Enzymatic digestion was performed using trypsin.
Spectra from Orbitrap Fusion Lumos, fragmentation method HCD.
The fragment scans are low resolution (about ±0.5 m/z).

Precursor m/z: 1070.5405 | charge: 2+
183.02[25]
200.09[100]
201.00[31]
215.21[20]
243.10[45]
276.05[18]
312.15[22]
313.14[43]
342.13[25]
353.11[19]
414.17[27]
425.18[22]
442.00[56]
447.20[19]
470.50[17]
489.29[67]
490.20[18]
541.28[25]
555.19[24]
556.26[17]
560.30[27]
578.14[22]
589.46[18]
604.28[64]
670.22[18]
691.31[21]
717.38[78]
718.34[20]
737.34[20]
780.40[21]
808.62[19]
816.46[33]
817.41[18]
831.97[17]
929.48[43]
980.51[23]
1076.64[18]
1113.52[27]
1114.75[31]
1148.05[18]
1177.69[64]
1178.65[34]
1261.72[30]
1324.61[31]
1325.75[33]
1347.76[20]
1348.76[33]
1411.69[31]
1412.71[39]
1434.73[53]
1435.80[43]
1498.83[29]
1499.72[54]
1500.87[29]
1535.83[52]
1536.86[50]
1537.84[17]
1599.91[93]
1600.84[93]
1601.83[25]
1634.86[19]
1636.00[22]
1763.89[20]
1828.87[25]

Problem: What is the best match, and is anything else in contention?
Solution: AQIEVTSSFTM[Oxidation]LVIDNVTR
Confidence: fairly high, 90%

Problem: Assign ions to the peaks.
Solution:
- b2-NH3, 183.02
- b2, 200.09
- y2, 276.05
- b3, 313.14
- a4, 414.17
- b4-NH3, 425.18
- y4, 489.29
- y4 iso1, 490.20
- b5, 541.28
- y10++, 589.46
- y5, 604.28
- y6, 717.38
- y6 iso1, 718.34
- y7, 816.46
- y7 iso1, 817.41
- y8, 929.48
- y9, 1076.64
- y10, 1177.69
- y10 iso1, 1178.65
- y11 or b12, 1324.61
- y12, 1411.69
- y13, 1498.83
- y14, 1599.91
- y14 iso1, 1600.84
- b15-NH3, 1634.86
- b15-NH3 iso1, 1636.00

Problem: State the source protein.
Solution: Titin (TTN, Q8WZ42), residues 26079 to 26097.

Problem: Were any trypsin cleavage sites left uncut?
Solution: No.

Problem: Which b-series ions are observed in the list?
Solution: b2, b3 and b5.

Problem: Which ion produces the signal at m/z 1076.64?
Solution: That's y9 at m/z 1076.64, in other words the last 9 residues (MLVIDNVTR), charge 1+.